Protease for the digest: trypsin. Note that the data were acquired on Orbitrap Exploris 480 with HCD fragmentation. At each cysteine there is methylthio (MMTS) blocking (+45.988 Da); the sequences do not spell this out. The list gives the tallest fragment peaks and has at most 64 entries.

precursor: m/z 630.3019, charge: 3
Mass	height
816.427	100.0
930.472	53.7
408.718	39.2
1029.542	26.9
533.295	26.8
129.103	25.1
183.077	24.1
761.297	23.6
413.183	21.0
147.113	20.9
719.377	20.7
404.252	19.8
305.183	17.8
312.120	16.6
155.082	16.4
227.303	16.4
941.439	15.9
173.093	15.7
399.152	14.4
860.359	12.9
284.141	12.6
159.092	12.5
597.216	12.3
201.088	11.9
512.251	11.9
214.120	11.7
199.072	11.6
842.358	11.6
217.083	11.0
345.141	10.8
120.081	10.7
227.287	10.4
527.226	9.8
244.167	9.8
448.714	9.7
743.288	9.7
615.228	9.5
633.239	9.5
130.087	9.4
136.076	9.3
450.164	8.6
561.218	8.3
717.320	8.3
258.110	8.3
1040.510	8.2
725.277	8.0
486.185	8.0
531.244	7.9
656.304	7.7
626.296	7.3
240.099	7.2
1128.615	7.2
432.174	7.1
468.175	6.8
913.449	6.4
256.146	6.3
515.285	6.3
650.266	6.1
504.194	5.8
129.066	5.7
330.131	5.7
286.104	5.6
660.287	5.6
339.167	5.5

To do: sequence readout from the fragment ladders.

The precursor has m/z 630.3019 and charge 3+, which gives a neutral mass of 1887.884 Da.

Reading the y ions from the C-terminus, with water plus a proton (19.018) as the start:
y1 147.113: +128.095 = K
y3 305.183: +158.070 = a gap (could be A + S, or G + T, in either order)
y4 404.252: +99.069 = V
y5 533.295: +129.043 = E
y6 719.377: +186.082 = W
y7 816.427: +97.050 = P
y8 930.472: +114.045 = N
y9 1029.542: +99.070 = V
y10 1128.615: +99.073 = V
MH+ - last y ion: 760.28 = a gap of unknown composition

b ions read from the N-terminal end; the starting point is a proton (1.007):
b2 201.088: +200.081 = a gap (could be A + E, in either order)
b3 330.131: +129.043 = E
b5 504.194: +174.063 = perhaps S + S
b6 633.239: +129.045 = E
b7 761.297: +128.058 = Q
b8 860.359: +99.062 = V

These singly charged ions give only part of the sequence: [200.081]E[174.063]EQVVNPWEV[158.070]K.

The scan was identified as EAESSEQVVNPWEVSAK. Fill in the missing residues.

EA weighs 200.080, for the gap of 200.081.
SS weighs 174.064, for the gap of 174.063.
SA weighs 158.069, for the gap of 158.070.
Calculated mass 1887.885 Da; observed 1887.884 Da.

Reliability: almost certain, 99%
Identified fragments:
129.10	y1-H2O
130.09	y1-NH3
147.11	y1
159.09	immonium W
173.09	a2
183.08	b2-H2O
199.07	int ES-H2O
201.09	b2
214.12	int VN
217.08	int ES
240.10	int EQ-H2O
256.15	int PW-CO
258.11	int EQ
284.14	int PW
305.18	y3
312.12	b3-H2O
330.13	b3
345.14	int SEQ
399.15	b4-H2O
404.25	y4
408.72	y7^2
413.18	int PWE
432.17	int SSEQ
486.19	b5-H2O
504.19	b5
512.25	int PWEV
515.29	y5-H2O
527.23	int NPWE
533.30	y5
615.23	b6-H2O
633.24	b6
719.38	y6
743.29	b7-H2O
761.30	b7
816.43	y7
842.36	b8-H2O
860.36	b8
913.45	y8-NH3
930.47	y8
1029.54	y9
1128.62	y10